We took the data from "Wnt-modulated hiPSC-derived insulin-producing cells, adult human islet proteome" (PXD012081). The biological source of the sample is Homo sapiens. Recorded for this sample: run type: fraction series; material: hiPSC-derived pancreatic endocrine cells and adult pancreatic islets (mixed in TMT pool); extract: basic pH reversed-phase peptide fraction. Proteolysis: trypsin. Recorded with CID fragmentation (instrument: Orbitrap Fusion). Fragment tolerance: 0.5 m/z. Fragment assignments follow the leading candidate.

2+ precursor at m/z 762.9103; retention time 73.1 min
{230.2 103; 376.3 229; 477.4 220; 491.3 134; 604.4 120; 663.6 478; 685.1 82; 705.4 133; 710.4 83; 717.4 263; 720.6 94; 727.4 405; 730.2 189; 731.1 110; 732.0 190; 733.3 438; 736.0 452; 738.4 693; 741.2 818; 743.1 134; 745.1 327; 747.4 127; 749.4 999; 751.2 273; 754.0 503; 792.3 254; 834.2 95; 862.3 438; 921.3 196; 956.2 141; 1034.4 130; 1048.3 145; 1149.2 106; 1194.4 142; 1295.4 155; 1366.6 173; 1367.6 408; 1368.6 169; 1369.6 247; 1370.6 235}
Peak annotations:
y1: 376.3
y2: 477.4
y3: 663.6
y4: 792.3
y5: 921.3
y6: 1034.4
y7: 1194.4
b2: 491.3
b3: 604.4
b4: 733.3
b5: 862.3
b6: 1048.3
a4: 705.4
prec-H2O²⁺: 754.0
Peptide: (+229.16)-TC(+57.02)LEEWTK(+229.16)
Confidence: very high
PTMs: a TMT 6/10/11-plex tag on the N-terminus, carbamidomethylation on C2 and a TMT 6/10/11-plex tag on K8
Calculated monoisotopic mass: 1523.8060 Da
Precursor error: +0.1 ppm
From protein: Cytoplasmic dynein 2 heavy chain 1 (DYNC2H1, Q8NCM8)
Position in protein: 3224-3231
Protein's organism: Homo sapiens
Observed mass: 1523.806 Da
Residues whose order the peaks leave open: none